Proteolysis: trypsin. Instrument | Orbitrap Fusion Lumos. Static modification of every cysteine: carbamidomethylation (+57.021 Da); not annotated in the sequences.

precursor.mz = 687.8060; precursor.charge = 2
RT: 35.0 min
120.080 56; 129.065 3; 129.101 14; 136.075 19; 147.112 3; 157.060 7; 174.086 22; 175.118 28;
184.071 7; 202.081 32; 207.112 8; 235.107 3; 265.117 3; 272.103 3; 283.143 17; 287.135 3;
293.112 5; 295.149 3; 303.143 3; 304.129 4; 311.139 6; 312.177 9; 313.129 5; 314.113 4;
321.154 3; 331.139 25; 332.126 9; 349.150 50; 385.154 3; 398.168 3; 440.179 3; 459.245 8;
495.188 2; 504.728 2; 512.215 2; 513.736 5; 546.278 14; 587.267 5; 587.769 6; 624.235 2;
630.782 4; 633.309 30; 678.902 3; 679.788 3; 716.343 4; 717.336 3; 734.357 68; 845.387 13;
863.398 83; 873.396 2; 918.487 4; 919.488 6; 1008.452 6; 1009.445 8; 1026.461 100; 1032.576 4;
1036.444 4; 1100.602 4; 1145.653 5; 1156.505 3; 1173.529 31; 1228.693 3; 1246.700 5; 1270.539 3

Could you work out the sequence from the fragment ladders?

At charge 2+, a precursor m/z of 687.8060 gives a neutral mass of 1373.597 Da.

y ladder (C-terminus first), start = water + proton (19.018):
y1 175.118: +156.100 = R
y2 312.177: +137.059 = H
y3 459.245: +147.068 = F
y4 546.278: +87.033 = S
y5 633.309: +87.031 = S
y6 734.357: +101.048 = T
y7 863.398: +129.041 = E
y8 1026.461: +163.063 = Y
y9 1173.529: +147.068 = F
Step from the final y ion to the whole peptide (MH+): 201.08 = a gap, perhaps N + S

The b series is read from the N-terminus and starts from a proton (1.007):
b2 202.081: +201.074 = a gap, perhaps N + S
b3 349.150: +147.069 = F
b4 512.215: +163.065 = Y

Putting the steps together: [201.074 Da]FYETSSFHR. This is not a full sequence.

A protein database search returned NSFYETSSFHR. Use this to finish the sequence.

- NS: calculated 201.075, observed 201.074
The peptide's calculated mass is 1373.600 Da.

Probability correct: 99%
Fragment ions: {"175.118": "y1+", "312.177": "y2+", "459.245": "y3+", "546.278": "y4+", "633.309": "y5+", "734.357": "y6+", "863.398": "y7+", "1026.461": "y8+", "513.736": "y8++", "1173.529": "y9+", "587.267": "y9++", "630.782": "y10++", "202.081": "b2+", "349.150": "b3+", "512.215": "b4+", "295.149": "y2-NH3+", "716.343": "y6-H2O+", "717.336": "y6-NH3+", "845.387": "y7-H2O+", "1008.452": "y8-H2O+", "504.728": "y8-H2O++", "1156.505": "y9-NH3+", "184.071": "b2-H2O+", "331.139": "b3-H2O+", "332.126": "b3-NH3+", "495.188": "b4-NH3+", "174.086": "a2+", "321.154": "a3+", "207.112": "internal SF-CO", "235.107": "internal SF", "265.117": "internal YE-CO", "283.143": "internal FY-CO", "293.112": "internal YE", "311.139": "internal FY", "398.168": "internal SFY", "440.179": "internal FYE", "120.080": "immonium F", "136.075": "immonium Y", "587.769": "y9++ iso1"}